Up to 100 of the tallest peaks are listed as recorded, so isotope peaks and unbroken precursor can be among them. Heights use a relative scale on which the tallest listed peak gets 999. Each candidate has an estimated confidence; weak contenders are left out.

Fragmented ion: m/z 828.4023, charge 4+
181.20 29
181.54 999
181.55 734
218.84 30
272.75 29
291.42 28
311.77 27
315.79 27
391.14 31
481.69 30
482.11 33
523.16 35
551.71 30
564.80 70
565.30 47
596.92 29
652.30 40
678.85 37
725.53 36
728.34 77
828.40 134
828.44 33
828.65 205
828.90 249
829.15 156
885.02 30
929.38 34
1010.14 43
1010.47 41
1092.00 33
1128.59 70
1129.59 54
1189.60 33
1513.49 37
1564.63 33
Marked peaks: y10^2 (564.80), y10^2 iso1 (565.30), b17^3 (652.30), b19^3 (728.34), precursor^4 (828.40), precursor^4 iso1 (828.65), precursor^4 iso2 (828.90), precursor^4 iso3 (829.15), b19^2 (1092.00), y10 (1128.59), y10 iso1 (1129.59)
Likeliest peptide: LGLNQC(cam)M(ox)SGIINHEAYHEVPYTTSFTLAK
Conf.: tentative
Other contenders: none
Precursor neutral mass: 3309.580 Da

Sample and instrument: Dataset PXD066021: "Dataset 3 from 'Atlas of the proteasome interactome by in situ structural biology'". Biological source: Homo sapiens. Recorded for this sample: strain: HCT116; material: cells; genotype: RPN11 biotin-TEV tagged knock-in; treatment: in situ SDA UV crosslinking. Digestion: trypsin. The mass spectrometer was Orbitrap Eclipse.